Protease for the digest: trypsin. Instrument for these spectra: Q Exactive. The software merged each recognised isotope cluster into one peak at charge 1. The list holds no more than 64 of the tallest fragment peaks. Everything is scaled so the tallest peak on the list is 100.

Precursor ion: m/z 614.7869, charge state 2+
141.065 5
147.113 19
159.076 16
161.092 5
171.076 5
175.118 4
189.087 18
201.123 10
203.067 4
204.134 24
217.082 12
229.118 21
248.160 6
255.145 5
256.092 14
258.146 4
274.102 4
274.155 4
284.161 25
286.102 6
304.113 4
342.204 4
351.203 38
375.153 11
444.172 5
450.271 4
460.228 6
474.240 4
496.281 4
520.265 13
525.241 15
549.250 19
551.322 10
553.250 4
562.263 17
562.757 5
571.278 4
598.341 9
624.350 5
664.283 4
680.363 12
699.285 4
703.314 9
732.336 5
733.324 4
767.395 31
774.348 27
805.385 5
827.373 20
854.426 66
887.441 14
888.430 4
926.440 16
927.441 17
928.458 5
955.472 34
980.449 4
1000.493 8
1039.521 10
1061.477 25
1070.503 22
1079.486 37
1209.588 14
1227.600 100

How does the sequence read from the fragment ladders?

Precursor (2+) at m/z 614.7869: neutral mass 1227.559 Da.

The y ions, taken from the C-terminus, build up from water plus a proton (19.018):
y1 147.113: +128.095 = K
y2 204.134: +57.021 = G
y3 351.203: +147.069 = F
y4 450.271: +99.068 = V
y5 551.322: +101.051 = T
y6 680.363: +129.041 = E
y7 767.395: +87.032 = S
y8 854.426: +87.031 = S
y9 955.472: +101.046 = T
y10 1070.503: +115.031 = D
Spacing between the final y ion and MH+: 158.06 = perhaps A + S, or G + T (order unknown)

b-ion ladder, read starting at the N-terminus, from a single proton (1.007):
b2 159.076: +158.069 = perhaps A + S, or G + T (order unknown)
b3 274.102: +115.026 = D
b4 375.153: +101.051 = T

Putting the steps together: [158.069 Da]DTSSETVFGK. This is not a full sequence.

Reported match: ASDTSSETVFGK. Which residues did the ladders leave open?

AS accounts for the 158.069 gap (calc. 158.069).
Whole peptide: calculated 1227.562 Da, measured 1227.559.

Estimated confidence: 99%
What each peak is: 854.426 = y8; 351.203 = y3; 955.472 = y9; 767.395 = y7; 204.134 = y2; 1070.503 = y10; 147.113 = y1; 159.076 = b2; 256.092 = b3-H2O; 680.363 = y6; 375.153 = b4; 551.322 = y5; 286.102 = SDT-H2O internal; 141.065 = b2-H2O; 444.172 = b5-H2O; 450.271 = y4; 274.102 = b3; 304.113 = SDT internal